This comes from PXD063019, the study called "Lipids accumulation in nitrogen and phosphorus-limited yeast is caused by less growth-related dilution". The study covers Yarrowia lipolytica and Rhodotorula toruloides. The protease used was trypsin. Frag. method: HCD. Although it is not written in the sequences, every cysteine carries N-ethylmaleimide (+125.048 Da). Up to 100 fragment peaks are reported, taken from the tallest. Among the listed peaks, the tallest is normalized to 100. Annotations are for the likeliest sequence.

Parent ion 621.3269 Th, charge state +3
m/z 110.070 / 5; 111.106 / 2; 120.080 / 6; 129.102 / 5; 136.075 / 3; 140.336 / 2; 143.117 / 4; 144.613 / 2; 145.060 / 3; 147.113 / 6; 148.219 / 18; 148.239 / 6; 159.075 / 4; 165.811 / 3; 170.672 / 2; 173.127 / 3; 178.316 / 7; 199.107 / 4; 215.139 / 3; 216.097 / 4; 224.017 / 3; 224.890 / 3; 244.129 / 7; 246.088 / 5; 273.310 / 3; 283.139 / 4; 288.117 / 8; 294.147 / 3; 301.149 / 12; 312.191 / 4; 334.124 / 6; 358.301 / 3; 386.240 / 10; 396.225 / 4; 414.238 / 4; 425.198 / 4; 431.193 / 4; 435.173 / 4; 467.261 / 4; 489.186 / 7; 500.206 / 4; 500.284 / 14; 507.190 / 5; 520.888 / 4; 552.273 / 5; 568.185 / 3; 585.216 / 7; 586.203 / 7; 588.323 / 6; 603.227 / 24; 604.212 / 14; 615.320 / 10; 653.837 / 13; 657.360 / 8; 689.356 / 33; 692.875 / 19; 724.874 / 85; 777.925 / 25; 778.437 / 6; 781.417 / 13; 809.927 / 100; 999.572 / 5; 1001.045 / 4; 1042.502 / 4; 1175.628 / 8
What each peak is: 147.113 [y1 +K] | 294.147 [y2 +M[Oxidation]] | 1175.628 [y10] | 588.323 [y10^2] | 653.837 [y11^2 +M] | 689.356 [y12^2 +A] | 724.874 [y13^2 +A] | 781.417 [y14^2 +I] | 809.927 [y15^2 +G] | 145.060 [b2 +SG] | 244.129 [b3 +V] | 301.149 [b4 +G] | 414.238 [b5 +I] | 129.102 [y1-18] | 657.360 [y12-64^2] | 692.875 [y13-64^2] | 777.925 [y15-64^2] | 283.139 [b4-18] | 396.225 [b5-18] | 467.261 [b6-18] | 386.240 [a5] | 615.320 [p-18^3] | 507.190 [internal DLMM[Oxidation]]
Peptide call: SGVGIAAMGVLRPDLMM[Oxidation]K
P(correct): 90%
Alternative assignments: SGVGIAAMGVLRPDLM[Oxidation]MK [10%]
Calculated mass: 1860.9624 Da; Precursor error: -1.9 ppm; Bond coverage: 9 of 17; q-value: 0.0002; Order not shown by the fragments: S1-G2, G9-M16